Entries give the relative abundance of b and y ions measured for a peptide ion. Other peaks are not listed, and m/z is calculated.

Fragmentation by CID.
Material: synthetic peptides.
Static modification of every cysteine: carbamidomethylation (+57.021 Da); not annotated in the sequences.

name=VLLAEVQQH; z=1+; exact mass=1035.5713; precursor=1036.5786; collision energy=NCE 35
m/z,I,Ion
326.244,3.9,b3
397.281,4.5,b4
412.194,21.3,y3
511.262,42.0,y4
526.324,40.7,b5
625.392,66.0,b6
640.305,34.9,y5
711.342,40.1,y6
753.451,59.4,b7
824.426,44.5,y7
881.509,100.0,b8
937.510,5.3,y8

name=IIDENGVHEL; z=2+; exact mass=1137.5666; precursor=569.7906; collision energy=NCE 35
m/z,I,Ion
227.175,19.0,b2
261.145,0.7,y2
334.672,0.1,y6 2+
342.202,5.7,b3
398.203,18.0,y3
399.193,2.7,y7 2+
439.722,1.9,b8 2+
456.707,2.0,y8 2+
471.245,4.0,b4
497.272,3.3,y4
504.243,8.2,b9 2+
513.249,6.2,y9 2+
554.293,9.5,y5
585.288,3.2,b5
642.309,0.9,b6
668.336,10.8,y6
741.378,4.6,b7
797.379,9.2,y7
878.437,2.8,b8
912.406,100.0,y8
1007.479,1.3,b9
1025.490,5.1,y9

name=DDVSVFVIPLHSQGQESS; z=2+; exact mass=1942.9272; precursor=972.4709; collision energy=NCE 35
m/z,I,Ion
322.124,0.4,y3
330.130,0.5,b3
417.162,0.6,b4
450.183,0.3,y4
507.205,1.1,y5
516.230,1.5,b5
535.249,0.2,y10 2+
635.263,0.9,y6
641.325,0.3,y12 2+
655.343,0.3,b12 2+
663.298,4.0,b6
714.859,0.6,y13 2+
719.372,0.3,b13 2+
722.295,1.4,y7
762.367,13.5,b7
764.394,1.0,y14 2+
807.910,1.9,y15 2+
857.444,16.6,y16 2+
859.354,5.5,y8
875.451,21.3,b8
876.434,19.2,b16 2+
914.957,1.9,y17 2+
919.950,10.4,b17 2+
972.438,0.1,y9
972.504,0.1,b9
1069.491,100.0,y10
1085.588,1.4,b10
1182.575,29.5,y11
1222.647,1.7,b11
1281.643,8.6,y12
1309.679,1.2,b12
1428.712,14.2,y13
1437.737,5.1,b13
1494.759,1.1,b14
1527.780,0.9,y14
1614.812,0.6,y15
1622.817,2.9,b15
1713.881,0.1,y16
1751.860,0.1,b16

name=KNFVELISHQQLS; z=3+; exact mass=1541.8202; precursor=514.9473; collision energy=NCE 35
m/z,I,Ion
219.134,4.7,y2
243.145,0.3,b2
245.145,0.4,b4 2+
306.659,0.3,y5 2+
309.666,0.4,b5 2+
347.193,0.6,y3
350.175,0.4,y6 2+
366.208,1.3,b6 2+
390.214,1.0,b3
406.717,0.8,y7 2+
422.750,5.0,b7 2+
463.259,1.9,y8 2+
466.266,1.7,b8 2+
475.251,0.7,y4
489.282,1.9,b4
527.780,0.3,y9 2+
534.795,2.0,b9 2+
577.314,0.6,y10 2+
598.825,3.0,b10 2+
612.310,1.0,y5
618.325,3.3,b5
662.854,100.0,b11 2+
699.342,8.8,y6
707.870,1.1,y12 2+
719.396,84.4,b12 2+
731.409,5.0,b6
812.426,0.7,y7
844.493,0.9,b7
925.510,0.2,y8
931.525,0.3,b8
1068.584,0.2,b9
1153.621,0.1,y10
1196.642,0.2,b10

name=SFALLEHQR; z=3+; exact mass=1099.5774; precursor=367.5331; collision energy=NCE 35
m/z,I,Ion
152.092,0.1,y2 2+
175.119,0.1,y1
220.622,0.2,y3 2+
235.108,10.2,b2
285.143,0.3,y4 2+
303.178,0.4,y2
306.145,1.3,b3
341.685,2.6,y5 2+
398.227,7.0,y6 2+
399.711,0.3,b7 2+
419.229,0.2,b4
433.746,100.0,y7 2+
440.236,0.5,y3
507.280,4.1,y8 2+
532.313,0.2,b5
569.279,0.5,y4
661.356,0.1,b6
682.363,0.3,y5

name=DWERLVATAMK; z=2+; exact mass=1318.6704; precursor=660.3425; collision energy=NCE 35
m/z,I,Ion
261.141,0.6,y5 2+
278.153,8.7,y2
302.114,1.5,b2
349.190,6.2,y3
367.217,0.2,y7 2+
400.208,0.6,b6 2+
431.156,0.5,b3
435.727,1.9,b7 2+
445.268,9.1,y8 2+
450.238,8.3,y4
486.251,2.7,b8 2+
509.789,2.6,y9 2+
521.275,16.2,y5
587.257,4.7,b4
587.290,4.7,b10 2+
602.829,100.0,y10 2+
620.344,5.6,y6
700.341,4.2,b5
733.428,4.2,y7
799.410,16.5,b6
870.447,13.7,b7
889.529,2.6,y8
971.495,11.5,b8
1018.571,1.7,y9
1042.532,37.6,b9
1173.572,39.5,b10
1204.651,0.1,y10

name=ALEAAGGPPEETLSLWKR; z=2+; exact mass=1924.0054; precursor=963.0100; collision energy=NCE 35
m/z,I,Ion
303.214,3.6,y2
314.171,5.6,b3
385.208,5.7,b4
456.245,4.8,b5
489.293,30.0,y3
513.267,2.9,b6
570.288,10.2,b7
581.317,2.1,y9 2+
602.377,10.0,y4
629.843,7.3,y10 2+
667.341,4.8,b8
678.370,84.2,y11 2+
689.409,29.0,y5
706.880,23.6,y12 2+
735.391,28.3,y13 2+
764.394,1.7,b9
770.910,32.8,y14 2+
802.493,11.6,y6
806.428,57.8,y15 2+
870.949,39.5,y16 2+
893.436,6.5,b10
903.541,28.8,y7
927.491,16.5,y17 2+
1022.479,8.1,b11
1032.584,20.8,y8
1123.527,5.0,b12
1161.626,8.0,y9
1236.611,5.1,b13
1258.679,28.0,y10
1323.643,2.9,b14
1355.732,100.0,y11
1412.753,37.0,y12
1436.727,4.0,b15
1469.775,52.7,y13
1540.812,13.2,y14
1611.849,2.4,y15
1622.806,5.5,b16
1740.891,0.6,y16
1750.901,3.2,b17